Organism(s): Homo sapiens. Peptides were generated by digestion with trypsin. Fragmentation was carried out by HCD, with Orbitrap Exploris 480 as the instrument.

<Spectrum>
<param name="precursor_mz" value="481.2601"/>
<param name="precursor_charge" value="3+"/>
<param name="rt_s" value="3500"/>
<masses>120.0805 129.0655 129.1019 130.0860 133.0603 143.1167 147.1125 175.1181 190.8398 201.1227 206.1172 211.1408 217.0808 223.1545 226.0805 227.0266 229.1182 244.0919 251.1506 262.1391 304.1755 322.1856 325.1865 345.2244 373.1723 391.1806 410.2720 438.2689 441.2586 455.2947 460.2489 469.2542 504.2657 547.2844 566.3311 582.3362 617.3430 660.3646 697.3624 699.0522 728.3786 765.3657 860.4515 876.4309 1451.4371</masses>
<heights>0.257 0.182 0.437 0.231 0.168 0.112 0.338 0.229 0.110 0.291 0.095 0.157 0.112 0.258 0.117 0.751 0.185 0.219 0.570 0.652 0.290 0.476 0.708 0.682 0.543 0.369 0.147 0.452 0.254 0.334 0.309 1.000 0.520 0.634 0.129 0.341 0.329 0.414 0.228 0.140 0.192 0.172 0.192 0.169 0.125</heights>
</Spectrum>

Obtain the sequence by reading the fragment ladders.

The precursor's neutral mass is 1440.758 Da, given m/z 481.2601 and charge 3+.

The y-ion series, read from the C-terminus, with a start of 19.018 (water plus a proton):
y1 147.1125: +128.0947 = K
y2 262.1391: +115.0266 = D
y3 391.1806: +129.0415 = E
y4 504.2657: +113.0851 = L/I
y5 617.3430: +113.0773 = L/I
Final y -> MH+: 824.42 = a gap, left open

b series, read from the N-terminus, starting from a proton (1.007):
b2 251.1506: +250.1433 = a gap, perhaps H + L/I
b3 322.1856: +71.0350 = A
b4 469.2542: +147.0686 = F
b5 582.3362: +113.0820 = L/I
b6 697.3624: +115.0262 = D

From b 697.3624, y 617.3430 and the neutral mass: 128.07 = Q

From these steps alone: (250.1433 Da)AFLDQLLEDK. Each L may be isoleucine.

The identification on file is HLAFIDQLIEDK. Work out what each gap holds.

250.1433: HL, 250.143 by calculation
The whole peptide comes to 1440.761 Da, against 1440.758 measured.

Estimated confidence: 0.99
Annotation:
147.1125: y(1)+
262.1391: y(2)+
391.1806: y(3)+
504.2657: y(4)+
617.3430: y(5)+
251.1506: b(2)+
322.1856: b(3)+
469.2542: b(4)+
582.3362: b(5)+
697.3624: b(6)+
129.1019: y(1)-H2O+
130.0860: y(1)-NH3+
373.1723: y(3)-H2O+
728.3786: y(6)-NH3+
304.1755: b(3)-H2O+
223.1545: a(2)+
441.2586: a(4)+
201.1227: int ID-CO
229.1182: int ID
244.0919: int DQ
120.0805: F immonium